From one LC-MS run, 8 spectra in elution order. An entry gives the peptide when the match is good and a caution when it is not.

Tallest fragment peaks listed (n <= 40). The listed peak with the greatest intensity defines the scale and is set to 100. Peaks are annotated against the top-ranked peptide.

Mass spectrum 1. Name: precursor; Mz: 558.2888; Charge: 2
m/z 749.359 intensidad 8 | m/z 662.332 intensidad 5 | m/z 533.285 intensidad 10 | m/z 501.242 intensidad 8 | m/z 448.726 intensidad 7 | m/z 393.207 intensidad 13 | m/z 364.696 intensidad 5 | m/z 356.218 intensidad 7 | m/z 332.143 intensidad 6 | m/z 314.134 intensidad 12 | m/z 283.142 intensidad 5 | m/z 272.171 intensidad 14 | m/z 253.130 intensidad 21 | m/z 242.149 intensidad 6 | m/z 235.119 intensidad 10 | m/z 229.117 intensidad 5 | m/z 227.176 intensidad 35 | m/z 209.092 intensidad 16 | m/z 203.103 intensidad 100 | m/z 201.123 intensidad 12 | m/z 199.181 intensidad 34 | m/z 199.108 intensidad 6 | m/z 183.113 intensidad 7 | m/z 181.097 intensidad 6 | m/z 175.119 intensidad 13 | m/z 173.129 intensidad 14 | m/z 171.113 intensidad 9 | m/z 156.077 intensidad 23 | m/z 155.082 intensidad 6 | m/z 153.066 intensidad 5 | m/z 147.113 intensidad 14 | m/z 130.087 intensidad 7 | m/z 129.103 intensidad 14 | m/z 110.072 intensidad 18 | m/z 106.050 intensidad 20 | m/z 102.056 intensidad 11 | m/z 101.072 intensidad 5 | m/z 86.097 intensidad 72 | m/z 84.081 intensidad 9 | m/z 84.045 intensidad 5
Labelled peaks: 84.05 = E-H2O immonium; 86.10 = L/I immonium; 101.07 = Q immonium; 102.06 = E immonium; 110.07 = H immonium; 156.08 = y1; 173.13 = a2; 183.11 = b2-H2O; 201.12 = b2; 235.12 = y2-H2O; 253.13 = y2; 283.14 = internal GPQ; 364.70 = y6 2+; 393.21 = y7 2+; 448.73 = y8-H2O 2+; 501.24 = y9 2+; 749.36 = b7
Match: ISEGPQHLPH as its M+1 isotope
Probability correct: 99%
Stretches of unproven order: P5-H7

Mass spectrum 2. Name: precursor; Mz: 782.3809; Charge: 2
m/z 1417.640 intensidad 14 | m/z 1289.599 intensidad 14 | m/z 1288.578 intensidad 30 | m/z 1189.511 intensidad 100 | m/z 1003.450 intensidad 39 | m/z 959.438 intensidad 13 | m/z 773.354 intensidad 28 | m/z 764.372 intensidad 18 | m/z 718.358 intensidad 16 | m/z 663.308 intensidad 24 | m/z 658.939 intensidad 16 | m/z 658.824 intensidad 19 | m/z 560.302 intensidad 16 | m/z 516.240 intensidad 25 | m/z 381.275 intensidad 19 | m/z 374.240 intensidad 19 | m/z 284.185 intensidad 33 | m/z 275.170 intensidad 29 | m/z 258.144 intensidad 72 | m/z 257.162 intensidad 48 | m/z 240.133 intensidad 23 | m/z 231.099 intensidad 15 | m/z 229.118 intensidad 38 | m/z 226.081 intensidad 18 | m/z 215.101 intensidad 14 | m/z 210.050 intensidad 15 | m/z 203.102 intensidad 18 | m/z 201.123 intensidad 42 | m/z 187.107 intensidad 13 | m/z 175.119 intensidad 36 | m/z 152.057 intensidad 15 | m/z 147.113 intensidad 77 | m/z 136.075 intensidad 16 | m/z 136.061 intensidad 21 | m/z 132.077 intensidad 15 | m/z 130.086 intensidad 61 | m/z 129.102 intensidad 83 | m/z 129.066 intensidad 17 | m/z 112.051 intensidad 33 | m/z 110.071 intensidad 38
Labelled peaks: 129.10 = y1-H2O; 130.09 = y1-NH3; 147.11 = y1; 187.11 = internal DV-CO; 203.10 = a2; 215.10 = internal DV; 231.10 = b2; 257.16 = y2-H2O; 258.14 = y2-NH3; 275.17 = y2; 374.24 = y3; 516.24 = b4; 560.30 = y5; 663.31 = b5; 773.35 = parent-NH3 2+; 1003.45 = b8; 1189.51 = b10; 1288.58 = b11
Match: TEERFPQDADVQK as its M+1 isotope
Probability correct: 99%
Stretches of unproven order: T1-E2, E3-R4, P6-D8, A9-D10

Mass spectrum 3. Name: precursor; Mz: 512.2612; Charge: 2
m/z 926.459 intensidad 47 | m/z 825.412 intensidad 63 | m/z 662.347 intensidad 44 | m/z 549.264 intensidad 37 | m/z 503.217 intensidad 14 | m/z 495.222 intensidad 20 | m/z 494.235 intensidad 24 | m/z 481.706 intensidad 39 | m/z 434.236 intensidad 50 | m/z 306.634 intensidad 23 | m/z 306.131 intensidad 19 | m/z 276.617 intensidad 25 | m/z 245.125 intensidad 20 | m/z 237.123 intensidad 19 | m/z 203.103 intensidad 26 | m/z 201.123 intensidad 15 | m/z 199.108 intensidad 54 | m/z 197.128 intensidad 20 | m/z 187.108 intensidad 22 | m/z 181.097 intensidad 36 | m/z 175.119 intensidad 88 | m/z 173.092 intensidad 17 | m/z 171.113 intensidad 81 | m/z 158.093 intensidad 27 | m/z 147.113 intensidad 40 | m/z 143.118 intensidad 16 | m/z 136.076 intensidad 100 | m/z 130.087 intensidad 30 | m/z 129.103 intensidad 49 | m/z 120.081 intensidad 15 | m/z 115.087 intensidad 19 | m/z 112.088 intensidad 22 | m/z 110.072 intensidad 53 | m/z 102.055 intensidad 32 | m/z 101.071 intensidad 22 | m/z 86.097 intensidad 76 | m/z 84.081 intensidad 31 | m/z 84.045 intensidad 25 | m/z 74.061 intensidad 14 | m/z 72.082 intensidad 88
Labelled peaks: 74.06 = T immonium; 86.10 = L/I immonium; 112.09 = R-NH3 immonium; 136.08 = Y immonium; 158.09 = y1-NH3; 171.11 = a2; 175.12 = y1; 181.10 = b2-H2O; 199.11 = b2; 203.10 = internal TT; 434.24 = y4; 549.26 = y5; 662.35 = y6; 825.41 = y7; 926.46 = y8
Match: PTYLDTTGR
Probability correct: 99%
Error: +4.5 ppm | Stretches of unproven order: T6-G8

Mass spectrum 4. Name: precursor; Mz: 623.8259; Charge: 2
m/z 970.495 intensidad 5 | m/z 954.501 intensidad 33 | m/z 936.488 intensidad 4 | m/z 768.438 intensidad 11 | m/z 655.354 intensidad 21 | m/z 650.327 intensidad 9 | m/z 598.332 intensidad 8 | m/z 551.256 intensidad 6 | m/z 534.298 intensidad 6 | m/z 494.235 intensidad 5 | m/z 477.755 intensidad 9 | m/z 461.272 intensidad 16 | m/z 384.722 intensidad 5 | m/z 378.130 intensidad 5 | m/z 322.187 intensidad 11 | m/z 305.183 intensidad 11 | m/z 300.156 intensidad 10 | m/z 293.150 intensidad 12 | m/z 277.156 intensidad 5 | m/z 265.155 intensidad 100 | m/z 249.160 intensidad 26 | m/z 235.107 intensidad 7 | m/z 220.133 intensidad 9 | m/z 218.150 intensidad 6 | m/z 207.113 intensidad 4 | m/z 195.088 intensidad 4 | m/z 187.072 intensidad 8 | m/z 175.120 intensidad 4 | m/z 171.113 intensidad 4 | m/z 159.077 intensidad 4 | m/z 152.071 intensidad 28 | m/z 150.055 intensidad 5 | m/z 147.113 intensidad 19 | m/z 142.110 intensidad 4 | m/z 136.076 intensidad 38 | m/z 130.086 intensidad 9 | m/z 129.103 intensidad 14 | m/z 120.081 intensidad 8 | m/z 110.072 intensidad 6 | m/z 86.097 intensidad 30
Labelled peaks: none
Match: none found

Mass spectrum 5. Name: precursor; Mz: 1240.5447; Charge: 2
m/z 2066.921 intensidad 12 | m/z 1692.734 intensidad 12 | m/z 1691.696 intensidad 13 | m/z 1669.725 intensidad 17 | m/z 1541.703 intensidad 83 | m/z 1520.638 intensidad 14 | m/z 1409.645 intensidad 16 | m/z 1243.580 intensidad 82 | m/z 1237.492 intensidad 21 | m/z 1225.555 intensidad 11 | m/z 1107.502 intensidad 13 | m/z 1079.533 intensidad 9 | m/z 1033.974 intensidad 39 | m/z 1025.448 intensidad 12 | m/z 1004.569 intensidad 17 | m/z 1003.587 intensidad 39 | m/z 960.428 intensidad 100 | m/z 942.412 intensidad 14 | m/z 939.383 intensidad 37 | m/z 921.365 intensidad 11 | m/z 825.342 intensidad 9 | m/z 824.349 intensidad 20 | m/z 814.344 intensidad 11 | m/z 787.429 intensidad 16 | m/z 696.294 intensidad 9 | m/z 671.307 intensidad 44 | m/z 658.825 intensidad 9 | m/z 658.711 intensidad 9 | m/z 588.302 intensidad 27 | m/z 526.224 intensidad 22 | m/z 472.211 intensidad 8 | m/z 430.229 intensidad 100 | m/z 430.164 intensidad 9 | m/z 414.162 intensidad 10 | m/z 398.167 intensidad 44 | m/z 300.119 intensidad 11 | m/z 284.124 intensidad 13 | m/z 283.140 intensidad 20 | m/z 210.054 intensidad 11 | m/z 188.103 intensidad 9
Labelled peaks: 283.14 = internal PGQ; 284.12 = internal GEP; 300.12 = internal P(ox)GE; 398.17 = internal PGQD; 414.16 = b5; 430.23 = y4; 526.22 = internal PGQDGA; 588.30 = y6; 696.29 = b8; 921.37 = b11-H2O; 939.38 = b11; 942.41 = y10-H2O; 960.43 = y10; 1025.45 = y22-NH3 2+; 1033.97 = y22 2+; 1225.56 = y13-H2O; 1237.49 = b14; 1243.58 = y13; 1541.70 = y16; 2066.92 = y22
Match: GGP(ox)GEPGQDGAP(ox)GQP(ox)GLP(ox)GSDGTPGEK
Probability correct: 35%

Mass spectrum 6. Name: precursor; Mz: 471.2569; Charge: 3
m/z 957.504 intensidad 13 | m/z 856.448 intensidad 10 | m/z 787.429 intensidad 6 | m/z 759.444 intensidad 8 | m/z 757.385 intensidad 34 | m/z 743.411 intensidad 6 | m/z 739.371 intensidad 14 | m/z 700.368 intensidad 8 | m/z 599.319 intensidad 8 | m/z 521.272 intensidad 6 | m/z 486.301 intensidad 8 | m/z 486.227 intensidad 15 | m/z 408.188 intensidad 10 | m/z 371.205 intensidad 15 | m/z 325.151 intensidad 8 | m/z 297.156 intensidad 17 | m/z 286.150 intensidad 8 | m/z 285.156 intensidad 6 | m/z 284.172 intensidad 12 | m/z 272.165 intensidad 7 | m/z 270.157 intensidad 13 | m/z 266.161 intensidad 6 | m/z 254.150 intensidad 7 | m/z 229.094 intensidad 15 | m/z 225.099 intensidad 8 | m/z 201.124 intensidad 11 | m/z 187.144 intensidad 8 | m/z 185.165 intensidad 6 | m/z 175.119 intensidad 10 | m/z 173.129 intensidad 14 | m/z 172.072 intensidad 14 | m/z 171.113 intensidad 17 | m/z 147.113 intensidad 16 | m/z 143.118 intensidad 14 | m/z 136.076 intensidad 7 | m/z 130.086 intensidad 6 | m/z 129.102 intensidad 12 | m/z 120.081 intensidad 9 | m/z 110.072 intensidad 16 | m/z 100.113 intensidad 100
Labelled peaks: 110.07 = H immonium; 129.10 = y1-H2O; 130.09 = y1-NH3; 143.12 = a2; 147.11 = y1; 171.11 = b2; 172.07 = internal GN; 173.13 = internal TV-CO; 201.12 = internal TV; 225.10 = internal SH; 229.09 = internal GNG; 266.16 = y2-H2O; 284.17 = y2; 285.16 = b3; 325.15 = b4-NH3; 371.21 = y3; 486.23 = y4; 599.32 = y5; 700.37 = y6; 739.37 = y7-H2O; 757.39 = y7; 856.45 = y8; 957.50 = y9
Match: LGNGLTVGTIDSHK
Probability correct: 99%
Error: +1.5 ppm | Stretches of unproven order: L1-G2, G4-L5

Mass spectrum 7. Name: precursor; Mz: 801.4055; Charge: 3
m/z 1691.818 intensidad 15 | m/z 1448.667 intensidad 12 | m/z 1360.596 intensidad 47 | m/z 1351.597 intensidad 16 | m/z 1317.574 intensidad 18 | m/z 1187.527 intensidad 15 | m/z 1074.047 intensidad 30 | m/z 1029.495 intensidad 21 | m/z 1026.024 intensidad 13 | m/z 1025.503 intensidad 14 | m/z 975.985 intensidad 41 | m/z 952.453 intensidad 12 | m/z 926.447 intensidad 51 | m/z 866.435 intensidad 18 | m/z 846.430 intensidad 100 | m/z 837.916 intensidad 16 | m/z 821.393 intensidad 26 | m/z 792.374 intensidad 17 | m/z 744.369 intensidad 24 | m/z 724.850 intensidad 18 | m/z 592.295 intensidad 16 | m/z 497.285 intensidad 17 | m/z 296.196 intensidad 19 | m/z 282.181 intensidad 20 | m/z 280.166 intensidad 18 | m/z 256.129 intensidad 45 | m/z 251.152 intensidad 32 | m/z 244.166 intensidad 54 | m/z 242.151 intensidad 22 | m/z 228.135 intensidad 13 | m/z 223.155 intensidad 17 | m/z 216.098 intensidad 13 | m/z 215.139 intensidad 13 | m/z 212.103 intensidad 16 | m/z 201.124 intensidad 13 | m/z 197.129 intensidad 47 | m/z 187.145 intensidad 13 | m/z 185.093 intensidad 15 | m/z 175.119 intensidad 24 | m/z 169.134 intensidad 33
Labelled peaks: 228.14 = a3; 244.17 = y2; 256.13 = b3; 296.20 = internal PVV; 837.92 = b15 2+; 846.43 = y14 2+; 926.45 = y15 2+; 975.99 = y16 2+; 1025.50 = y17 2+; 1074.05 = y18 2+; 1691.82 = y14
Match: PGTPVVC(cam)PPYTHRPDEQLNPK
Probability correct: 90%
Error: +4.1 ppm | Stretches of unproven order: P1-T3, P8-D15, E16-N19, P20-K21

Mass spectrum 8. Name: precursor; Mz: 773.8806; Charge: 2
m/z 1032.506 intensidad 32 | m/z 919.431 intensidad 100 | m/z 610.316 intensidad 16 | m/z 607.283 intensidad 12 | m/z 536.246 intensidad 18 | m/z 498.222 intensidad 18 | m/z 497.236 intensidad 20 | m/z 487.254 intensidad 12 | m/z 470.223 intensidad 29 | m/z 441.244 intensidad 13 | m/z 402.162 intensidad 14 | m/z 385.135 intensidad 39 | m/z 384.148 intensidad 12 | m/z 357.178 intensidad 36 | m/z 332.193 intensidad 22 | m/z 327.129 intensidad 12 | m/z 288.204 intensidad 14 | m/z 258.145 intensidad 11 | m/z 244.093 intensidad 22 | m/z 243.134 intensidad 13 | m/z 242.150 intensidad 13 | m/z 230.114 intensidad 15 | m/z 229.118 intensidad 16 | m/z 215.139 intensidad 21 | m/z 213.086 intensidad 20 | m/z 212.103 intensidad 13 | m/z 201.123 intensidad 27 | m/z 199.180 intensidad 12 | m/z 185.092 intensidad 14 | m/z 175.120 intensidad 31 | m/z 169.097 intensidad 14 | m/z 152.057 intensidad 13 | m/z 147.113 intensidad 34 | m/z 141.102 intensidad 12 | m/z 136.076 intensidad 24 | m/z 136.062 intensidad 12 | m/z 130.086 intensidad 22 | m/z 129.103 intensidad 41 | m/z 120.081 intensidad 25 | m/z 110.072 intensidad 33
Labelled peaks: 129.10 = y1-H2O; 130.09 = y1-NH3; 147.11 = y1; 185.09 = internal PS; 212.10 = b2-H2O; 213.09 = b2-NH3; 230.11 = b2; 327.13 = b3-H2O; 384.15 = b4-H2O; 385.14 = b4-NH3; 402.16 = b4; 497.24 = b5-H2O; 498.22 = b5-NH3; 536.25 = y4; 607.28 = y5; 610.32 = b6-H2O; 919.43 = y8; 1032.51 = y9
Match: QTDGIIPSQAGW(diox)NK
Probability correct: 85%
Error: +2.8 ppm | Stretches of unproven order: Q1-T2, D3-G4, P7-Q9, G11-N13

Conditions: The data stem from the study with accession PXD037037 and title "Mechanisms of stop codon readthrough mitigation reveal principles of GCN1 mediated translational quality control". Species in the dataset: Caenorhabditis elegans and Homo sapiens. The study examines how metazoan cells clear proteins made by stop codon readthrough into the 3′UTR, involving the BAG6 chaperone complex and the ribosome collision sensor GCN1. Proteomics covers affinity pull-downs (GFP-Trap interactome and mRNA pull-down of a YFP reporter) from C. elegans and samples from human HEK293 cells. Proteins were proteolysed with trypsin. Recorded with HCD fragmentation (instrument: Q Exactive HF).